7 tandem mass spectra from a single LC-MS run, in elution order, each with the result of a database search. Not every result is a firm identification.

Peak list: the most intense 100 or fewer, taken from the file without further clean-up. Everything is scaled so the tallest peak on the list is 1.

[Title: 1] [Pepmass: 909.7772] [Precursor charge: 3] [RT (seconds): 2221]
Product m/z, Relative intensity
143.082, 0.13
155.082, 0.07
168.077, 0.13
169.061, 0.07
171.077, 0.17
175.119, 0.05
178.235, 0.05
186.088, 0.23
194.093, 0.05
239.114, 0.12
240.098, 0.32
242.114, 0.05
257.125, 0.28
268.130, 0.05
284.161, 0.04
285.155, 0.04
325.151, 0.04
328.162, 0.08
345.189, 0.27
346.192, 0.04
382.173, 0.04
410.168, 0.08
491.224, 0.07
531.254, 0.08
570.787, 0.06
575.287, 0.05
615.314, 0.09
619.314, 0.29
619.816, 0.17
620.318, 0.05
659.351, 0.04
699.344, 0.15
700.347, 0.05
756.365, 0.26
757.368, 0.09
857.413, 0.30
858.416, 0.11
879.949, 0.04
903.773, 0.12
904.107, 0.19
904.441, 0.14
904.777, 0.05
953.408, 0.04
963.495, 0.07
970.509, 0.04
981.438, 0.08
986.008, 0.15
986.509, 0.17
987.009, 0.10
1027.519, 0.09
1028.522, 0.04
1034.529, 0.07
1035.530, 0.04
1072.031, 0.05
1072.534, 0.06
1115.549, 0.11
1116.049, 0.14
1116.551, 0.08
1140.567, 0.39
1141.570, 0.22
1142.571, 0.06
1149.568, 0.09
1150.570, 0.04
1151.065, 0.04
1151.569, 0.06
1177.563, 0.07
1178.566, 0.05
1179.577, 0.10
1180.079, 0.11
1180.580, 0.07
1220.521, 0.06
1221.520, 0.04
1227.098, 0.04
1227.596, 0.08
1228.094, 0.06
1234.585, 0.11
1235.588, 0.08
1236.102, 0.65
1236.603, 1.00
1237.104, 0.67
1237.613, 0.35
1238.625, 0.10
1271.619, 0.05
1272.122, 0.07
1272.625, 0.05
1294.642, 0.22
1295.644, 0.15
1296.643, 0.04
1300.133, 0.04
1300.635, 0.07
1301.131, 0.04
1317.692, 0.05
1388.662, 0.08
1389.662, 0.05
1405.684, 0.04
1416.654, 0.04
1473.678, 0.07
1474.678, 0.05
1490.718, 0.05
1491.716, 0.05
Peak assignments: 175.12 [y1], 345.19 [y3], 531.25 [y5], 699.34 [y7], 756.37 [y8], 857.41 [y9], 1027.52 [y11], 1140.57 [y12], 570.79 [y12^2], 619.31 [y13^2], 1294.64 [y14], 986.01 [y21^2], 1072.03 [y23^2], 1115.55 [y24^2], 1179.58 [y26^2], 1236.10 [y27^2], 1271.62 [y28^2], 1300.13 [y29^2], 186.09 [b2], 257.13 [b3], 328.16 [y3-17], 1227.10 [y27-18^2], 1227.60 [y27-17^2], 168.08 [b2-18], 169.06 [b2-17], 239.11 [b3-18], 240.10 [b3-17], 410.17 [b5-17], 953.41 [b11-17], 1220.52 [b14-17], 1416.65 [b16-17], 1473.68 [b17-17], 903.77 [precursor-18^3], 143.08 [internal P[Oxidation]G-28], 155.08 [internal GP], 171.08 [internal P[Oxidation]G], 242.11 [internal GAP[Oxidation]], 268.13 [internal GPP[Oxidation]], 284.16 [internal P[Oxidation]GL], 325.15 [internal GPP[Oxidation]G], 346.19 [y3 M+1], 619.82 [y13^2 M+1], 620.32 [y13^2 M+2], 700.35 [y7 M+1], 757.37 [y8 M+1], 858.42 [y9 M+1], 904.11 [precursor-18^3 M+1], 904.44 [precursor-18^3 M+2], 904.78 [precursor-18^3 M+3], 986.51 [y21^2 M+1], 987.01 [y21^2 M+2], 1028.52 [y11 M+1], 1072.53 [y23^2 M+1], 1116.05 [y24^2 M+1], 1116.55 [y24^2 M+2], 1141.57 [y12 M+1], 1142.57 [y12 M+2], 1180.08 [y26^2 M+1], 1180.58 [y26^2 M+2], 1221.52 [b14-17 M+1], 1228.09 [y27-17^2 M+1], 1236.60 [y27^2 M+1], 1237.10 [y27^2 M+2], 1237.61 [y27^2 M+3], 1272.12 [y28^2 M+1], 1272.63 [y28^2 M+2], 1295.64 [y14 M+1], 1296.64 [y14 M+2], 1300.64 [y29^2 M+1], 1301.13 [y29^2 M+2], 1474.68 [b17-17 M+1]
Best candidate: QGAP[Oxidation]GASGDRGPP[Oxidation]GPVGPP[Oxidation]GLTGPAGEP[Oxidation]GR (confidence 0.70); or none of these (confidence 0.30)

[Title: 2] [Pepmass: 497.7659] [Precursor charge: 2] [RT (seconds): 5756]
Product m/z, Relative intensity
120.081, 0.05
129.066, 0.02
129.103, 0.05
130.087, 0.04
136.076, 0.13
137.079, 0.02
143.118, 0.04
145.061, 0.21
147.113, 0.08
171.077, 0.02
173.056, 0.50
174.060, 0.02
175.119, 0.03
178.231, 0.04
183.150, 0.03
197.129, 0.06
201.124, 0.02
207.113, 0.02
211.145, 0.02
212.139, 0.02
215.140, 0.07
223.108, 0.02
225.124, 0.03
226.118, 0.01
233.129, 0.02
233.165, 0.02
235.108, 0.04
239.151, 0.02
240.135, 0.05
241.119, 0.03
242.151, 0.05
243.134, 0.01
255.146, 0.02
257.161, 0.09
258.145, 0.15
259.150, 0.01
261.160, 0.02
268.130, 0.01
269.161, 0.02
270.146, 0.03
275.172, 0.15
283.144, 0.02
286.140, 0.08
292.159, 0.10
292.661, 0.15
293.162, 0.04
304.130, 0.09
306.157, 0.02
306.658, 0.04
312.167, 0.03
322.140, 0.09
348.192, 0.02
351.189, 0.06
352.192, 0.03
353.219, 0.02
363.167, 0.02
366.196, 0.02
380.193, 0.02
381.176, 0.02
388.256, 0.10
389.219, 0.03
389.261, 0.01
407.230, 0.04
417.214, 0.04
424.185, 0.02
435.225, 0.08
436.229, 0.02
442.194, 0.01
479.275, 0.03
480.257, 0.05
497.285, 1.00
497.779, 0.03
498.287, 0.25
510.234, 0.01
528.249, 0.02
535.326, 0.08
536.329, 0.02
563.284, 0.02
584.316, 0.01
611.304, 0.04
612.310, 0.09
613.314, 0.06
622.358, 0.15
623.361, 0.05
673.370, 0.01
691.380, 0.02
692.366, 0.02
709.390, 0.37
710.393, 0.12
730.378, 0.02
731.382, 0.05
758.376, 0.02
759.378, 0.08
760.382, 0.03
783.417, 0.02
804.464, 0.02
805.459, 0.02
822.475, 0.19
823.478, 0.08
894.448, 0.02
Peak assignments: 147.11 [y1], 275.17 [y2], 388.26 [y3], 535.33 [y4], 622.36 [y5], 709.39 [y6], 822.48 [y7], 173.06 [b1], 286.14 [b2], 129.10 [y1-18], 130.09 [y1-17], 257.16 [y2-18], 691.38 [y6-18], 692.37 [y6-17], 804.46 [y7-18], 268.13 [b2-18], 442.19 [b4-18], 145.06 [a1], 258.15 [a2], 201.12 [internal LS], 207.11 [internal SF-28], 233.17 [internal FI-28], 235.11 [internal SF], 242.15 [internal IQ], 261.16 [internal FI], 304.13 [internal SSF-18], 322.14 [internal SSF], 348.19 [internal SFI], 389.22 [internal FIQ], 435.23 [internal LSSF], 120.08 [imm F], 174.06 [b1 M+1], 259.15 [a2 M+1], 389.26 [y3 M+1], 436.23 [internal LSSF M+1], 536.33 [y4 M+1], 623.36 [y5 M+1], 710.39 [y6 M+1], 823.48 [y7 M+1]
Best candidate: [Carbamyl]-ELSSFIQK (confidence 0.90)
Monoisotopic mass: 993.5131 Da | Precursor mass error: +4.2 ppm | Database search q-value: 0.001 | Source protein: Vitamin D-binding protein (GC, Q3MHN5) | Order not fixed by the main ion series: none

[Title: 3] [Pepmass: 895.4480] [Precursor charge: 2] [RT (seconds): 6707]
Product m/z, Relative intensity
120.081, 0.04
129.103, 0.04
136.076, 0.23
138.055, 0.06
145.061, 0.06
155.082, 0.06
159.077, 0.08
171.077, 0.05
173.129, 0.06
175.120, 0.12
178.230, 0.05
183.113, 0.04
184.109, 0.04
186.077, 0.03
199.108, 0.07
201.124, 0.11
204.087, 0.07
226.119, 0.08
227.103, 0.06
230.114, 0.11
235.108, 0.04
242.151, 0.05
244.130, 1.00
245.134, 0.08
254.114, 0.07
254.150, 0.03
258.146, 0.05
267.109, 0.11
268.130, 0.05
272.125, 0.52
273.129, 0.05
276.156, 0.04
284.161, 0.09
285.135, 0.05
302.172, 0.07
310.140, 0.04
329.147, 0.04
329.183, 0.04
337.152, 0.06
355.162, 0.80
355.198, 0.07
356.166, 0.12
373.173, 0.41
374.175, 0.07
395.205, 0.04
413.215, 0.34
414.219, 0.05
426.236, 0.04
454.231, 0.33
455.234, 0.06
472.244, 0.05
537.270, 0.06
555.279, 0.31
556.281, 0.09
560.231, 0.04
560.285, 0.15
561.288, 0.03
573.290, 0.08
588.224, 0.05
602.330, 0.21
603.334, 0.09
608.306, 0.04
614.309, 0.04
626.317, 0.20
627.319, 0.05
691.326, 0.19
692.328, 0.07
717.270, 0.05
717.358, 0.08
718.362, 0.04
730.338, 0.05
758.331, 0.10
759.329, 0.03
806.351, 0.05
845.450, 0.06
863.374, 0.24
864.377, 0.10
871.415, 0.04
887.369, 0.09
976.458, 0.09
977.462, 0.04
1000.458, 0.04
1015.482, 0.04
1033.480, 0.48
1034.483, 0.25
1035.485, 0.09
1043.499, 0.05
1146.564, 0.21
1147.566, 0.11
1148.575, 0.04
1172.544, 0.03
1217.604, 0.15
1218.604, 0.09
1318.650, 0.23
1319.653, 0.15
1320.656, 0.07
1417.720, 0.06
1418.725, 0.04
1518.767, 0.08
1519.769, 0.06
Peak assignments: 276.16 [y2], 413.22 [y3], 560.29 [y4], 691.33 [y5], 806.35 [y6], 863.37 [y7], 976.46 [y8], 1033.48 [y9], 1146.56 [y10], 1217.60 [y11], 1318.65 [y12], 1417.72 [y13], 1518.77 [y14], 272.13 [b2], 373.17 [b3], 472.24 [b4], 573.29 [b5], 129.10 [y1-18], 258.15 [y2-18], 395.21 [y3-18], 254.11 [b2-18], 355.16 [b3-18], 454.23 [b4-18], 555.28 [b5-18], 626.32 [b6-18], 145.06 [a1], 244.13 [a2], 173.13 [internal VT-28], 183.11 [internal VT-18], 201.12 [internal VT], 242.15 [internal AIG], 267.11 [internal HE], 284.16 [internal TVT-18], 285.14 [internal FH], 302.17 [internal TVT], 120.08 [imm F], 245.13 [a2 M+1], 273.13 [b2 M+1], 356.17 [b3-18 M+1], 374.18 [b3 M+1], 414.22 [y3 M+1], 455.23 [b4-18 M+1], 556.28 [b5-18 M+1], 561.29 [y4 M+1], 627.32 [b6-18 M+1], 692.33 [y5 M+1], 864.38 [y7 M+1], 977.46 [y8 M+1], 1034.48 [y9 M+1], 1035.49 [y9 M+2], 1147.57 [y10 M+1], 1148.58 [y10 M+2], 1218.60 [y11 M+1], 1319.65 [y12 M+1], 1320.66 [y12 M+2], 1418.73 [y13 M+1], 1519.77 [y14 M+1]
Best candidate: [Carbamidomethyl]-DVTVTAIGIGDMFHEK (confidence 0.70); or none of these (confidence 0.30)

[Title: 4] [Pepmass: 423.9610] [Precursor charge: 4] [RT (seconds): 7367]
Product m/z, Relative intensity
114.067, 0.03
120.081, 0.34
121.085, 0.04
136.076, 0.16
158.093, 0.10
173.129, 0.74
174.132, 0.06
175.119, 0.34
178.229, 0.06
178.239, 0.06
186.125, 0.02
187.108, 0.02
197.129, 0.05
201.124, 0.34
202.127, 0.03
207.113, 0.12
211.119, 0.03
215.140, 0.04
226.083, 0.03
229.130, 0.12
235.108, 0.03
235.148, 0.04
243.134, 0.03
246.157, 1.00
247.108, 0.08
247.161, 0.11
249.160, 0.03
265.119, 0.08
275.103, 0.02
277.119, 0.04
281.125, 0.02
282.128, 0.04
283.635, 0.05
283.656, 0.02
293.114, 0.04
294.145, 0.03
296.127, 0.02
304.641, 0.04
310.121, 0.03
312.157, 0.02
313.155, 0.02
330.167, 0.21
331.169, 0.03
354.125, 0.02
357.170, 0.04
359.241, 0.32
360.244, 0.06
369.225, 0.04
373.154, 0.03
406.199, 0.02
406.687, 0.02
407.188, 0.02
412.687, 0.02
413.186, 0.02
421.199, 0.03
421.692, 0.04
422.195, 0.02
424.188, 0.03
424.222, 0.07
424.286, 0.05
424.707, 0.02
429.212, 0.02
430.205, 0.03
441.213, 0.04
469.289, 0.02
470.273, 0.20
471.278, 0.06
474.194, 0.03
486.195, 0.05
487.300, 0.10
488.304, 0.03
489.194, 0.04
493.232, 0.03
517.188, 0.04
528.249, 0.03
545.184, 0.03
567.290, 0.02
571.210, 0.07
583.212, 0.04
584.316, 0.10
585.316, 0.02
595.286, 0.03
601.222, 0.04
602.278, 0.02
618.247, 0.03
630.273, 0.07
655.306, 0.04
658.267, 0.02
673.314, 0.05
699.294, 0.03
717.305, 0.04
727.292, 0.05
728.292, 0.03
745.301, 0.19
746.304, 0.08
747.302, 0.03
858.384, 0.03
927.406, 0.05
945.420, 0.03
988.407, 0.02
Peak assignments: 175.12 [y1], 246.16 [y2], 359.24 [y3], 487.30 [y4], 201.12 [b2], 354.13 [b3], 517.19 [b4], 630.27 [b5], 745.30 [b6], 858.38 [b7], 945.42 [b8], 158.09 [y1-17], 229.13 [y2-17], 469.29 [y4-18], 470.27 [y4-17], 584.32 [y5-17], 727.29 [b6-18], 927.41 [b8-18], 173.13 [a2], 489.19 [a4], 602.28 [a5], 717.31 [a6], 207.11 [internal SF-28], 235.11 [internal SF], 545.18 [internal E[Cation:Al]YLD], 120.08 [imm F], 136.08 [imm Y], 121.09 [imm F M+1], 174.13 [a2 M+1], 202.13 [b2 M+1], 247.16 [y2 M+1], 360.24 [y3 M+1], 471.28 [y4-17 M+1], 488.30 [y4 M+1], 585.32 [y5-17 M+1], 728.29 [b6-18 M+1], 746.30 [b6 M+1], 747.30 [b6 M+2]
Best candidate: SLEYLDLSFNQIAR + an aluminium ion in place of three protons (+23.958 Da) (site open) (confidence 0.90)
Source protein: Lumican (LUM, P51884)

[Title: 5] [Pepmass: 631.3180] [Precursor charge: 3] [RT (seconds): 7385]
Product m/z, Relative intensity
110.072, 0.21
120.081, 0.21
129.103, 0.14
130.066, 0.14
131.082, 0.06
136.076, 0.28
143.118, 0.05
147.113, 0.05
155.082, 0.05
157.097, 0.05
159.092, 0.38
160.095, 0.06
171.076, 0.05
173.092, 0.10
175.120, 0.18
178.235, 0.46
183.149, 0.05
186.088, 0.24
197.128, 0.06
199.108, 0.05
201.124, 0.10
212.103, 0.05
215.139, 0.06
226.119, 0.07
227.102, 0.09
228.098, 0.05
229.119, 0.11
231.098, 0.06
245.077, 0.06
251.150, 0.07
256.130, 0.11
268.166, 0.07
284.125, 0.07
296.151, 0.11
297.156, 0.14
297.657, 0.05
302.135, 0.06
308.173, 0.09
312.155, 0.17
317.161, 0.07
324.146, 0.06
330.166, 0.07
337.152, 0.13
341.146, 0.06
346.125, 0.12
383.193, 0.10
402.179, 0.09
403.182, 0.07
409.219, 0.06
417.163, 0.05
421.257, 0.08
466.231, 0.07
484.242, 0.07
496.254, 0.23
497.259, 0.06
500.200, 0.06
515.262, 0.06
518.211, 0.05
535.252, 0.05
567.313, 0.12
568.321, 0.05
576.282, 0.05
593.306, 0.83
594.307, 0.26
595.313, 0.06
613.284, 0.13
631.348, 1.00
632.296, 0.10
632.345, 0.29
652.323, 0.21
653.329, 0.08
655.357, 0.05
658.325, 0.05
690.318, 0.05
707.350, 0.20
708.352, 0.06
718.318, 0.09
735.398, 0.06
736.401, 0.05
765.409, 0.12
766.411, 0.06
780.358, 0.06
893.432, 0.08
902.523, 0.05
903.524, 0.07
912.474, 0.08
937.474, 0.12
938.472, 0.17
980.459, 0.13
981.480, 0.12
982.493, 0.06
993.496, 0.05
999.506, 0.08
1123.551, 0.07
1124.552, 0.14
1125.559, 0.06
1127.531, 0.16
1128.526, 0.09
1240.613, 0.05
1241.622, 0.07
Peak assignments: 175.12 [y1], 409.22 [y3], 496.25 [y4], 593.31 [y5], 297.16 [y5^2], 707.35 [y6], 893.43 [y7], 980.46 [y8], 1127.53 [y9], 1240.61 [y10], 402.18 [b3], 515.26 [b4], 652.32 [b5], 765.41 [b6], 912.47 [b7], 999.51 [b8], 576.28 [y5-17], 690.32 [y6-17], 131.08 [a1], 317.16 [a2], 212.10 [internal NP], 251.15 [internal LH], 308.17 [internal GLH], 421.26 [internal GLHL], 110.07 [imm H], 120.08 [imm F], 136.08 [imm Y], 159.09 [imm W], 160.10 [imm W M+1], 297.66 [y5^2 M+1], 497.26 [y4 M+1], 594.31 [y5 M+1], 595.31 [y5 M+2], 653.33 [b5 M+1], 708.35 [y6 M+1], 766.41 [b6 M+1], 1128.53 [y9 M+1], 1241.62 [y10 M+1]
Best candidate: [Carbamidomethyl]-TWGLHLFSWNPSYAR (confidence 0.70); or none of these (confidence 0.30)

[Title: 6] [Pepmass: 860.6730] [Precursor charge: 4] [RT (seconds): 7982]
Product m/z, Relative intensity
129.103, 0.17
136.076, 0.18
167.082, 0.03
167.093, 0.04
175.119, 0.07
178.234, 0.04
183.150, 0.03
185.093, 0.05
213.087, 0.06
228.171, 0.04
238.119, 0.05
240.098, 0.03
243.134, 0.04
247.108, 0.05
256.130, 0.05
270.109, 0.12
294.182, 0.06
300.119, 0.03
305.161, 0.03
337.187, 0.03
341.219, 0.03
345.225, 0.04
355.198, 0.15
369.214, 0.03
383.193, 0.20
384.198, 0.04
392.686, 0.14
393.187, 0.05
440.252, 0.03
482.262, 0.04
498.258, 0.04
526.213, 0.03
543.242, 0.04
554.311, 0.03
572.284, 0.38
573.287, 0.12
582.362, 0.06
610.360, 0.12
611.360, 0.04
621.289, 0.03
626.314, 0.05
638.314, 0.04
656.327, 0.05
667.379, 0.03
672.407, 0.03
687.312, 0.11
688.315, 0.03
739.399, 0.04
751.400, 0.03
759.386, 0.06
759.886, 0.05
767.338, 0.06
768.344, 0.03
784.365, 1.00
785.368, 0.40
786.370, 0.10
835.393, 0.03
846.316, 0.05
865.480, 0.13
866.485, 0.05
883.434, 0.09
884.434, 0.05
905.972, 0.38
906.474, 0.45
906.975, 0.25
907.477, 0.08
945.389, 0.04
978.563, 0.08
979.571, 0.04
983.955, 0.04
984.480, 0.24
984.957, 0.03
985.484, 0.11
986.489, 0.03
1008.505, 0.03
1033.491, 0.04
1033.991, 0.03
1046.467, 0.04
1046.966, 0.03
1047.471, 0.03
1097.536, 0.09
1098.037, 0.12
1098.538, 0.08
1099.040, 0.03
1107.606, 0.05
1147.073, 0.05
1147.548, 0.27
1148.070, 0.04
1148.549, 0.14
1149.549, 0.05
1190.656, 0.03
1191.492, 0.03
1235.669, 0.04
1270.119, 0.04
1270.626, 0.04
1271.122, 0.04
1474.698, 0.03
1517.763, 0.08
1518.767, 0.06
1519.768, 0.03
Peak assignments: 175.12 [y1], 572.28 [y4], 687.31 [y5], 784.37 [y6], 392.69 [y6^2], 883.43 [y7], 984.48 [y8], 1147.55 [y9], 1474.70 [y12], 1046.47 [y16^2], 228.17 [b2], 440.25 [b4], 610.36 [b6], 865.48 [b9], 978.56 [b10], 1107.61 [b11], 554.31 [b11^2], 1235.67 [b12], 1097.54 [b19^2], 1147.07 [b20^2], 305.16 [y2-17], 767.34 [y6-17], 1270.12 [b22-18^2], 582.36 [a6], 167.08 [internal PS-18], 185.09 [internal PS], 213.09 [internal PD], 238.12 [internal PSA-18], 243.13 [internal LE], 256.13 [internal PSA], 270.11 [internal PDG], 300.12 [internal PDS], 355.20 [internal GLPS], 369.21 [internal LPSA], 383.19 [internal PDGL], 498.26 [internal PSALE], 626.31 [internal PSALEQ], 136.08 [imm Y], 384.20 [internal PDGL M+1], 393.19 [y6^2 M+1], 573.29 [y4 M+1], 611.36 [b6 M+1], 688.32 [y5 M+1], 768.34 [y6-17 M+1], 785.37 [y6 M+1], 786.37 [y6 M+2], 866.49 [b9 M+1], 884.43 [y7 M+1], 979.57 [b10 M+1], 985.48 [y8 M+1], 986.49 [y8 M+2], 1046.97 [y16^2 M+1], 1047.47 [y16^2 M+2], 1098.04 [b19^2 M+1], 1098.54 [b19^2 M+2], 1099.04 [b19^2 M+3], 1148.55 [y9 M+1], 1149.55 [y9 M+2], 1270.63 [b22-18^2 M+1], 1271.12 [b22-18^2 M+2]
Best candidate: KVPDGLPSALEQLYMEH[Carbamidomethyl]NNVYTVPDSYFR (confidence 0.85); or none of these (confidence 0.15)
Monoisotopic mass: 3438.6554 Da | Precursor mass error: +2.2 ppm | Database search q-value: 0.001 | Source protein: Fibromodulin (FMOD, Q06828) | Order not fixed by the main ion series: K1-V2, P3-D4, G5-L6, P7-A9, Y14-H17, S26-F28

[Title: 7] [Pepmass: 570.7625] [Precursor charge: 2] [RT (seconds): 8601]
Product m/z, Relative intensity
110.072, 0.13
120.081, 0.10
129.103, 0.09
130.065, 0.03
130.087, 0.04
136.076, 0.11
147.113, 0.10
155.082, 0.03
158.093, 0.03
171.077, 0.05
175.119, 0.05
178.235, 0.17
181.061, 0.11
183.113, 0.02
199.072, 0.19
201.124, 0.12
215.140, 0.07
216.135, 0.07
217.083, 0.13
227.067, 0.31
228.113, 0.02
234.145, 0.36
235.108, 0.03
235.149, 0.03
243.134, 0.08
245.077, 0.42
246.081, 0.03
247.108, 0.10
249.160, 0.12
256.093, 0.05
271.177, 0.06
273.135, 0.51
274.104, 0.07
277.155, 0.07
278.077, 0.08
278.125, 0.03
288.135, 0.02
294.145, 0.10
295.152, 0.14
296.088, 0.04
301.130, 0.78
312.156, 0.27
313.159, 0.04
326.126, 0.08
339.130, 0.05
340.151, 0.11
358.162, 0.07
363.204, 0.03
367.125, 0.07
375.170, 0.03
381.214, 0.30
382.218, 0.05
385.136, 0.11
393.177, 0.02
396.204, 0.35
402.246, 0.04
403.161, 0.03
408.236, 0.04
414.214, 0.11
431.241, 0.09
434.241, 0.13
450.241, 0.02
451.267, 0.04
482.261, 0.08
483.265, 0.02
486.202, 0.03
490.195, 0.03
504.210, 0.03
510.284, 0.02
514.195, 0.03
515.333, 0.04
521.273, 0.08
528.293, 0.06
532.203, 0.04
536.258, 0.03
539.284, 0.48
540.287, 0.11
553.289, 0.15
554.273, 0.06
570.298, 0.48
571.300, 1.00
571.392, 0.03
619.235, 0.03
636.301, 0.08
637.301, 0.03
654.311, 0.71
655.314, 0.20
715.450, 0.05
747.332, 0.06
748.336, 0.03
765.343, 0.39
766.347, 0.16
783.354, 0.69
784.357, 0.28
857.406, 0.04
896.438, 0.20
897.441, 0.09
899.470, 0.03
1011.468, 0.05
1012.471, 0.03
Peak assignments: 147.11 [y1], 234.15 [y2], 381.21 [y3], 482.26 [y4], 539.28 [y5], 654.31 [y6], 783.35 [y7], 896.44 [y8], 1011.47 [y9], 245.08 [b2], 358.16 [b3], 129.10 [y1-18], 130.09 [y1-17], 216.14 [y2-18], 363.20 [y3-18], 521.27 [y5-18], 636.30 [y6-18], 765.34 [y7-18], 227.07 [b2-18], 340.15 [b3-18], 217.08 [a2], 215.14 [internal IE-28], 235.11 [internal FS], 243.13 [internal IE], 256.09 [internal DGT-18], 274.10 [internal DGT], 393.18 [internal GTFS], 120.08 [imm F], 235.15 [y2 M+1], 246.08 [b2 M+1], 382.22 [y3 M+1], 483.27 [y4 M+1], 540.29 [y5 M+1], 637.30 [y6-18 M+1], 655.31 [y6 M+1], 766.35 [y7-18 M+1], 784.36 [y7 M+1], 897.44 [y8 M+1], 1012.47 [y9 M+1]
Best candidate: EDIEDGTFSK (confidence 0.90)
Monoisotopic mass: 1139.4982 Da | Precursor mass error: +10.7 ppm | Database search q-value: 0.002 | Source protein: Mimecan (OGN, P20774) | Order not fixed by the main ion series: none

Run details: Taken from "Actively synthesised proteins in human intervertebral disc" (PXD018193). The sample was taken from Homo sapiens. Sample details: material: annulus fibrosus; clinical group: adolescent idiopathic scoliosis (young, non-degenerated); treatment: ex vivo explant culture with heavy arginine and lysine in hypoxia (1% oxygen); time: 7 days; medium: arginine- and lysine-free alpha-MEM with 10% dialysed FBS, Arg6 and Lys4. Enzyme: trypsin. Acquired on Orbitrap Fusion Lumos with HCD.